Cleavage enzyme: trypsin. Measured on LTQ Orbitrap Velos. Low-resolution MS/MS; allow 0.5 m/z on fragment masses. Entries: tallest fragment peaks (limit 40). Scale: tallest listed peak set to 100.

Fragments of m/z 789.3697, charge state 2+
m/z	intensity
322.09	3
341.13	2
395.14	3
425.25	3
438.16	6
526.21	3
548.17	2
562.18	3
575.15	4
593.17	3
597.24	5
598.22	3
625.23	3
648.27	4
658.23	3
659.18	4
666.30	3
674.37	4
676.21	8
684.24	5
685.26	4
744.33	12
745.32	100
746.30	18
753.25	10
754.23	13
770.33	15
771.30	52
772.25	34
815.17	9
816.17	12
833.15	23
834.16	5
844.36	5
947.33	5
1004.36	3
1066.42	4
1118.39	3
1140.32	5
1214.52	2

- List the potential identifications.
  SEDQNC(cam)VPPLQER(+6) [0.99]

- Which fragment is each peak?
  745.32: y6, 833.15: b7, 746.30: y6 isotope, 816.17: b7-NH3, 815.17: b7-H2O, 438.16: y3, 834.16: b7 isotope, 844.36: y7, 1140.32: b10, 648.27: y5, 1004.36: y8, 1118.39: y9

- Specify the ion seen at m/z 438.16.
  The peak at m/z 438.16 comes from y3, that is, the last 3 residues (QER), charge 1+.

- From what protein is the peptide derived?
  Protein PRRC2B (PRRC2B, Q5JSZ5), residues 721 to 733.